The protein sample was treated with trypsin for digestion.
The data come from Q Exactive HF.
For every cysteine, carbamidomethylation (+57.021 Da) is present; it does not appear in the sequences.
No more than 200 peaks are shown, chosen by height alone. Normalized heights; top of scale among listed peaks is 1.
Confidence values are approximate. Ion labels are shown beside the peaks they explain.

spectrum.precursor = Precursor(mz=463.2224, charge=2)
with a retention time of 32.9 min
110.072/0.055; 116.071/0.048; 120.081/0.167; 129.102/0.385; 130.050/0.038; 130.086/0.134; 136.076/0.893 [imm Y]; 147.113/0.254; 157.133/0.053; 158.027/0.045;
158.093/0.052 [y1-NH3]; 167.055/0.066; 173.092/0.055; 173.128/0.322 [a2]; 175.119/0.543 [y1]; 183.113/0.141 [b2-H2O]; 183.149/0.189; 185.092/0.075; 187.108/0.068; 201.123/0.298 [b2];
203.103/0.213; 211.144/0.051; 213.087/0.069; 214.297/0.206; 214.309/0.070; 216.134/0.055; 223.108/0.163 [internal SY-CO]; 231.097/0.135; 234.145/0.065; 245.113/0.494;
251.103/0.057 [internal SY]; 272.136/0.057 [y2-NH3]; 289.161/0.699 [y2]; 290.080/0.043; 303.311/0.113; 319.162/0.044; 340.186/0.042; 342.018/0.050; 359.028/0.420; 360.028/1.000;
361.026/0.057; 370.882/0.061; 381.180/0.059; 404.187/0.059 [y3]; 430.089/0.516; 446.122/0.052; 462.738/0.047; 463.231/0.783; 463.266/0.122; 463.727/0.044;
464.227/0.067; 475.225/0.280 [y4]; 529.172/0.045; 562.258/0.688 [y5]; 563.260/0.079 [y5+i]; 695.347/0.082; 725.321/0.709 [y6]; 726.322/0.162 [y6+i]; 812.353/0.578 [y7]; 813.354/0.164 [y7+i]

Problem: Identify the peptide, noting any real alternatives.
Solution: LSYSADNR
Estimated probability: 99%
Next best: none found

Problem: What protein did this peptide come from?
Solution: Hemicentin-1 (HMCN1, A0A2B4SKM3), residues 105 to 112.

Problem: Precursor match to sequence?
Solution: The expected m/z is 463.2223, making the error +0.1 ppm.

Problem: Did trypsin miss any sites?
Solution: No.

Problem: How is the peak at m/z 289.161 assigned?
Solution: m/z 289.161: y2, the last 2 residues (NR), charge 1+.